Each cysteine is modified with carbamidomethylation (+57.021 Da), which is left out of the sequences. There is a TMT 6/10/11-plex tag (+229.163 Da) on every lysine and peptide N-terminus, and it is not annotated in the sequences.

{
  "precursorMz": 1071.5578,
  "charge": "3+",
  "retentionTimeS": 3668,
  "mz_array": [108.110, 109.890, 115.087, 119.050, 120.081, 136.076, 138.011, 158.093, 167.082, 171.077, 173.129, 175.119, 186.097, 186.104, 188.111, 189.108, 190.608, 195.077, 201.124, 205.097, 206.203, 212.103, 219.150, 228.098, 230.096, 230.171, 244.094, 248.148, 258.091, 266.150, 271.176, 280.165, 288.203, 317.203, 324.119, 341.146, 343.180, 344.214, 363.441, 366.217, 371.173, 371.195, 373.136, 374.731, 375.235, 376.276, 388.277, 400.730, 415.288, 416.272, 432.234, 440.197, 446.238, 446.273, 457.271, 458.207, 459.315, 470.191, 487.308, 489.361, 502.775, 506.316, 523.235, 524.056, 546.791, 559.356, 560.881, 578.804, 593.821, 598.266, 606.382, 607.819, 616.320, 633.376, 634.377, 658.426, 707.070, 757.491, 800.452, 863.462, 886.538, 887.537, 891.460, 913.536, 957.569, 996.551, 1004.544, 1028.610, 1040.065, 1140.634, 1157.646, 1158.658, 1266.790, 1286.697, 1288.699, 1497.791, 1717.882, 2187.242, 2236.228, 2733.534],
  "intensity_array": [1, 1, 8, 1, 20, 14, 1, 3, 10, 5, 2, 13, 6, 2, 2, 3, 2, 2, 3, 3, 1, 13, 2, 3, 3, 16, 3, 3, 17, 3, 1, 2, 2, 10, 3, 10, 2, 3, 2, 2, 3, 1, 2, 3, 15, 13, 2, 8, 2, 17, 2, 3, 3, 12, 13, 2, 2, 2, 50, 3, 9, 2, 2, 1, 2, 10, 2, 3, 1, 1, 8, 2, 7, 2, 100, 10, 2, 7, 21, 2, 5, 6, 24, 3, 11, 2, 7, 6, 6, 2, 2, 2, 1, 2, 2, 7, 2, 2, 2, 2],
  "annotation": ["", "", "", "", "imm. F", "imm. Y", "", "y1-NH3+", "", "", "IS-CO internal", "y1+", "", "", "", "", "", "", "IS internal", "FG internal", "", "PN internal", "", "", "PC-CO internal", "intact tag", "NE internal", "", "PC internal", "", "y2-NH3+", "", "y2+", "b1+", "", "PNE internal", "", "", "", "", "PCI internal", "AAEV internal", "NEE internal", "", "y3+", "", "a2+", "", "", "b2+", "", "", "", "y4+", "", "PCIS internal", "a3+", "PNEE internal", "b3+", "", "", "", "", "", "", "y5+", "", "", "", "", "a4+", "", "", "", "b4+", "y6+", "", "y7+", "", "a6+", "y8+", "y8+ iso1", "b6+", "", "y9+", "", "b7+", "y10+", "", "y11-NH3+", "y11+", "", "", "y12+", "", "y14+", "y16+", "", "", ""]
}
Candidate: SVAFPCISTGVFGYPNEEAAEVVLASLR
Estimated confidence: high
Close rivals: nothing close
Modified residues: only the fixed ones
Monoisotopic mass: 3211.6426 Da
Error: +2.8 ppm
Share of listed intensity explained: 70%
Protein: ADP-ribose glycohydrolase MACROD1 (Macrod1, Q922B1)
Organism: Mus musculus
Order not shown by the fragments: P5-C6, S8-F12, G13-Y14, P15-N16

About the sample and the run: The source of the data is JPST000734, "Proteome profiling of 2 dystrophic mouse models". Organism of origin: Mus musculus. Experimental condition: strain: C57BL/6 background; material: tibialis anterior muscle; health: mixed: healthy and Duchenne muscular dystrophy models; time: 80 weeks of age; multiplexed genotypes: wild type, mdx, mdx52 (3 mice each); fraction: IEF fraction 38. Enzymatic digestion was performed using trypsin. Fragment spectra were generated by HCD and measured on Q Exactive.